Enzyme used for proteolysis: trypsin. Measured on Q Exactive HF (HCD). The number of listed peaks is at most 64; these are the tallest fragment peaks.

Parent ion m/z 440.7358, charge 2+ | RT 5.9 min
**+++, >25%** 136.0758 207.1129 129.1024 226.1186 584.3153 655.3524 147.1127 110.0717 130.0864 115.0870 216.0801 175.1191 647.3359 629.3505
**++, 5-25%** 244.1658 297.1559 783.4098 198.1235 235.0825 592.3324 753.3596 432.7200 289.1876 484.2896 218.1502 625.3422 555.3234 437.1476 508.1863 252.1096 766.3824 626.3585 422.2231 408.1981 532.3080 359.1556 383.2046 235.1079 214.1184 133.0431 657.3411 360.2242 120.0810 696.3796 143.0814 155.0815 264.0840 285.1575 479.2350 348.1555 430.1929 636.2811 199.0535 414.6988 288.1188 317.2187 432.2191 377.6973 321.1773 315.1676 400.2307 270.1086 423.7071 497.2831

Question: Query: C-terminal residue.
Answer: Arginine [R].

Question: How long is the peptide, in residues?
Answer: 8 amino acid residues.

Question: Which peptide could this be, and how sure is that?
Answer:
1. PQAPSPQR (prob. 98%)

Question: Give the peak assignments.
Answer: 175.1191 [y(1)+], 198.1235 [a(2)+], 226.1186 [b(2)+], 297.1559 [b(3)+], 383.2046 [y(3)-NH3+], 400.2307 [y(3)+], 432.2191 [prec-NH3++], 584.3153 [y(5)+], 655.3524 [y(6)+], 766.3824 [y(7)-NH3+], 783.4098 [y(7)+]

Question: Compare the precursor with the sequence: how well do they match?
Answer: Computed m/z 440.7354, giving +0.9 ppm error.

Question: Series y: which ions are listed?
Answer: y1, y3, y5, y6 and y7.

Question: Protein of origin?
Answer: Uncharacterized protein (CHLRE_01g009500v5, A0A2K3E5B6), residues 612 to 619.

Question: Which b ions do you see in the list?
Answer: b2 and b3.